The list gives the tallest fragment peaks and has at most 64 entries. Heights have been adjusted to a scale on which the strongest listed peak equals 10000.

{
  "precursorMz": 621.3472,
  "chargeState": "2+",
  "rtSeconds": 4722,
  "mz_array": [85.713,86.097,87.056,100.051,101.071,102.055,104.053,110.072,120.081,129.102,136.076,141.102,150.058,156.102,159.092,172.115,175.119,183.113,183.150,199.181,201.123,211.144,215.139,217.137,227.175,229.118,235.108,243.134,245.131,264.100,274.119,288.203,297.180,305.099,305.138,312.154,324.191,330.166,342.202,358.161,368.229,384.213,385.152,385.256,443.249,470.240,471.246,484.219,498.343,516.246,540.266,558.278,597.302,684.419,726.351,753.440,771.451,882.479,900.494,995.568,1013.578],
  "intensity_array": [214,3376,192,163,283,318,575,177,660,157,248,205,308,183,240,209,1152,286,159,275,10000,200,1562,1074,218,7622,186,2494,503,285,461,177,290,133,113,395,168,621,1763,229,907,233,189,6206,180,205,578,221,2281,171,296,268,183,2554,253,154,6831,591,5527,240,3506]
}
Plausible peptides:
  DILESWIPIR (0.99)
Elemental formula: C58H92N14O16
Share of listed intensity explained: 89%
Backbone bonds with an ion: 8 of 9
Protein's organism: Psylliodes chrysocephalus
Marked peaks:
mz,ion
175.119,y1
288.203,y2
385.256,y3
498.343,y4
684.419,y5
771.451,y6
900.494,y7
1013.578,y8
229.118,b2
342.202,b3
471.246,b4
558.278,b5
368.229,y3-17
753.440,y6-18
882.479,y7-18
995.568,y8-18
324.191,b3-18
540.266,b5-18
726.351,b6-18
201.123,a2
443.249,a4
183.150,internal IP-28
199.181,internal IL-28
211.144,internal IP
215.139,internal LE-28
227.175,internal IL
243.134,internal LE
274.119,internal SW
312.154,internal LES-18
330.166,internal LES
516.246,internal LESW
86.097,imm(L/I)
102.055,imm(E)
159.092,imm(W)

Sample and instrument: organism=Psylliodes chrysocephalus. Experimental condition: material: whole body, adult females (pool of 4). For digestion, trypsin was used. Note that the data were acquired on Q Exactive with HCD fragmentation.